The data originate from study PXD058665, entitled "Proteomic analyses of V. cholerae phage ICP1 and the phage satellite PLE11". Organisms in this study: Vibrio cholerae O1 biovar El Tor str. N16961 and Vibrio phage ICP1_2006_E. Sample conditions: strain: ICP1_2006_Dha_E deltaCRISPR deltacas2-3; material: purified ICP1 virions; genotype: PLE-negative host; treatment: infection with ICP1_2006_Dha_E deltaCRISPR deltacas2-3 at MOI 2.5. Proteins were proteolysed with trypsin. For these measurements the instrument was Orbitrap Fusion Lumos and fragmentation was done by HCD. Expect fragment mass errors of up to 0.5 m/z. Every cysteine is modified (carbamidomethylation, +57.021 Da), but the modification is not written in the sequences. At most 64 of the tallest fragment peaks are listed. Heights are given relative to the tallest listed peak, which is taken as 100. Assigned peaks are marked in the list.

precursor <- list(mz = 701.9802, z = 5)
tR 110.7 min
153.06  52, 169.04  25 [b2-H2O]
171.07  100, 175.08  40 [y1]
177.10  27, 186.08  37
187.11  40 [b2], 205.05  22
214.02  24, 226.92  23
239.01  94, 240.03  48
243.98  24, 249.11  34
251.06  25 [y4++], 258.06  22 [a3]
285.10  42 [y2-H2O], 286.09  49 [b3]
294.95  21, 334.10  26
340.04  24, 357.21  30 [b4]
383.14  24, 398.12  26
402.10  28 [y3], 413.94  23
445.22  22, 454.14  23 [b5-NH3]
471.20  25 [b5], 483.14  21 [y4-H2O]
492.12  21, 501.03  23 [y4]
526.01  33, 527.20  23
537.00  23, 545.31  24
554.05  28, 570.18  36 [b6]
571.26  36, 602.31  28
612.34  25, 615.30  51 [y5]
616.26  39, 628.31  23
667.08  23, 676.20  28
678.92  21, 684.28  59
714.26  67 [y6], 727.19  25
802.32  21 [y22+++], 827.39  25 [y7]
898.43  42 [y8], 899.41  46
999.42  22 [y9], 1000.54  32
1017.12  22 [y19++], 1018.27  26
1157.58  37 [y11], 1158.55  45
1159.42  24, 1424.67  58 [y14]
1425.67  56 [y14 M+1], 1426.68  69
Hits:
* ADVANVVGFIDDQQFGEFKPAVGTTALVNVVKR selected as M+1 | fairly high
Cleavages seen: 17 of 32 | Source protein: Uncharacterized protein ORF123 (ORF123, F1D1E6) | Precursor neutral mass: 3504.865 Da (M+1 peak) | Stretches of unproven order: A1-D2, V7-D11, D12-Q14, F15-K19, P20-V22, G23-T24, V31-K32